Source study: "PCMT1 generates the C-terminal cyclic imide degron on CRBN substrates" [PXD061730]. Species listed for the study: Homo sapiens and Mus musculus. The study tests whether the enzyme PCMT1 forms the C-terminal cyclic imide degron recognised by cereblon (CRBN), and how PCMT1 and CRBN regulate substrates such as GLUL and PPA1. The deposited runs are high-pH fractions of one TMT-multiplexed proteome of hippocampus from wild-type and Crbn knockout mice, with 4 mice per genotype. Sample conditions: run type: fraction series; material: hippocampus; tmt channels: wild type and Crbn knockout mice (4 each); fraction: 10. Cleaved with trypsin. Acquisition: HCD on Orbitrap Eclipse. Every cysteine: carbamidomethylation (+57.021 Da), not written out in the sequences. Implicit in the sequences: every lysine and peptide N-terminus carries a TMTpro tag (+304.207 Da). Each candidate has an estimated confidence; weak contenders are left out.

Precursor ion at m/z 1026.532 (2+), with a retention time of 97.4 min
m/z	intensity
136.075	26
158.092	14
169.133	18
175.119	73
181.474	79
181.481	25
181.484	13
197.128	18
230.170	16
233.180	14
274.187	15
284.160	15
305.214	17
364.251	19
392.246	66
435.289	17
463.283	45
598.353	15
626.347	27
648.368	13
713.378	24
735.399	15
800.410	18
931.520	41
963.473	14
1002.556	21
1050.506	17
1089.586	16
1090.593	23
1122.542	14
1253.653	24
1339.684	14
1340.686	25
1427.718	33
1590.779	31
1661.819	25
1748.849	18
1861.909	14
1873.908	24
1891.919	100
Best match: SAYSSYSAPVSSSLSVR
Confidence in the match: very high
Mods: only the fixed ones
Matched intensity: 55%
Marked peaks:
136.075	immonium Y
158.092	y1-NH3
169.133	internal PV-CO
175.119	y1
197.128	internal PV
274.187	y2
284.160	internal PVS
305.214	whole tag
364.251	a1
392.246	b1
435.289	a2
463.283	b2
598.353	a3
626.347	b3
648.368	y6
713.378	b4
735.399	y7
800.410	b5
931.520	y9
963.473	b6
1002.556	y10
1050.506	b7
1089.586	y11
1339.684	y13